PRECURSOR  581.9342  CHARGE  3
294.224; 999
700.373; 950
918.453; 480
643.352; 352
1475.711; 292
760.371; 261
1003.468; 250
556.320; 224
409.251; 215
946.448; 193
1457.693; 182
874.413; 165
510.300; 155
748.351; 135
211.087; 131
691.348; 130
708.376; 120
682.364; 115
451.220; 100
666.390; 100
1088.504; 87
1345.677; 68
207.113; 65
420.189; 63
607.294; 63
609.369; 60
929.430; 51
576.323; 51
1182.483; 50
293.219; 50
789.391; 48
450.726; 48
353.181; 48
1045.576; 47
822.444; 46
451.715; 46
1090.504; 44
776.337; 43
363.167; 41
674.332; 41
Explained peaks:
294.22 y2
409.25 y3
556.32 y4
643.35 y5
700.37 y6
576.32 b5
691.35 b6
682.36 y6-18
1475.71 y12-98
760.37 b7-98
946.45 b8-98
1003.47 b9-98
1090.50 b10-98
Rank 1: GLER[Label:13C(6)]NDS[Phospho]WGSFDLR[Label:13C(6)] (0.99)
Elemental formula: C59[13C]12H107N22O27P
Explained intensity: 62%
Cleavages seen: 7 of 13
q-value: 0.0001
Taxon: Homo sapiens

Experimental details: Sample organism: Homo sapiens. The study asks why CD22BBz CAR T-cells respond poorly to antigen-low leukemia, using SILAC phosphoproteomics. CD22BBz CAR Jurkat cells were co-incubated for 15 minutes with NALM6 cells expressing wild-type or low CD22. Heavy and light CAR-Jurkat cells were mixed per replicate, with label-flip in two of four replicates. Digested with trypsin. Which instrument? Q Exactive HF-X. Charge deconvolution was applied to those fragments whose charge was readable.